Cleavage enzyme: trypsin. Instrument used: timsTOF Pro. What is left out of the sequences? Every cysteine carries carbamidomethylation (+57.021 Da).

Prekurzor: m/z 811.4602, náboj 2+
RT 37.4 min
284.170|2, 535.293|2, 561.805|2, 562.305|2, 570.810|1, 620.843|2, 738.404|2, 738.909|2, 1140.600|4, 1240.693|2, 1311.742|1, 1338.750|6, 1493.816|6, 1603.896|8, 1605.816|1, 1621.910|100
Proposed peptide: LTVRPTWNTAVVHK (90%)
Formula: C74H120N22O19
Theoretical neutral mass: 1620.9100 Da
Matched intensity: 86%
Bond coverage: 4 of 13
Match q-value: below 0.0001
Measured neutral mass: 1620.906 Da
Residues the ladder does not order: L1-T9
Fragment matches:
284.170|2 (y2), 535.293|2 (b9(2+)), 561.805|2 (b10-H2O(2+)), 562.305|2 (b10-NH3(2+)), 570.810|1 (b10(2+)), 620.843|2 (?), 738.404|2 (b13(2+)), 738.909|2 (b13(2+) M+1), 1140.600|4 (b10), 1240.693|2 (?), 1311.742|1 (?), 1338.750|6 (b12), 1493.816|6 (?), 1603.896|8 (?), 1605.816|1 (?), 1621.910|100 (prec)